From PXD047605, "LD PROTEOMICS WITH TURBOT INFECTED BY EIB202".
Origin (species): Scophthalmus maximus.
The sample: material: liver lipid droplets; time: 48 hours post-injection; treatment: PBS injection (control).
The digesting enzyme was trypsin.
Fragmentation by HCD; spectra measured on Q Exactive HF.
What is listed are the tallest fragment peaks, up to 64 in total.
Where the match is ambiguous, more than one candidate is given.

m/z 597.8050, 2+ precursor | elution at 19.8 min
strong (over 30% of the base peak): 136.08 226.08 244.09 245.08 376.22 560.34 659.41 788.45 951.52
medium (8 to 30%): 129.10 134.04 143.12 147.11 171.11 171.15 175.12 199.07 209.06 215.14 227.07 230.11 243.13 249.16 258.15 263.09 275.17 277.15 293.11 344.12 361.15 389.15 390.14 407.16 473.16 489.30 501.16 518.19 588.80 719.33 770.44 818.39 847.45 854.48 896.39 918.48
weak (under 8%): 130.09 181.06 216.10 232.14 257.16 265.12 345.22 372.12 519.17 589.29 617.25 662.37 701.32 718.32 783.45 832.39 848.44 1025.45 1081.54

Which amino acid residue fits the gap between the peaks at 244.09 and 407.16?
The difference is 163.07, which corresponds to tyrosine (Y), residue mass 163.06.

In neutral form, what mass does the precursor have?
1193.595 Da, the result of (m/z minus 1.00728) times 2.

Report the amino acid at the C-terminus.
Lysine, symbol K.

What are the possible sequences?
ENYEVALTQK
Probability correct: 0.99

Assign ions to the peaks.
mz,ion
129.10,y1-H2O
130.09,y1-NH3
136.08,imm(Y)
143.12,internal-VA-CO
147.11,y1
171.11,internal-VA
215.14,internal-LT
216.10,a2
226.08,b2-H2O
227.07,b2-NH3
230.11,internal-TQ
244.09,b2
257.16,y2-H2O
258.15,y2-NH3
265.12,internal-YE-CO
275.17,y2
293.11,internal-YE
376.22,y3
389.15,b3-H2O
407.16,b3
489.30,y4
518.19,b4-H2O
519.17,b4-NH3
560.34,y5
588.80,precursor-H2O(2+)
589.29,precursor-NH3(2+)
617.25,b5-H2O
659.41,y6
770.44,y7-H2O
788.45,y7
951.52,y8
Probable second peptide in the scan: IYAGQM[+15.9949]AVLGR/2 at m/z 597.82, with y1 175.12, y2 232.14, b2 277.15, y3 345.22, y6 662.37, y8 847.45, y9 918.48, y10 1081.54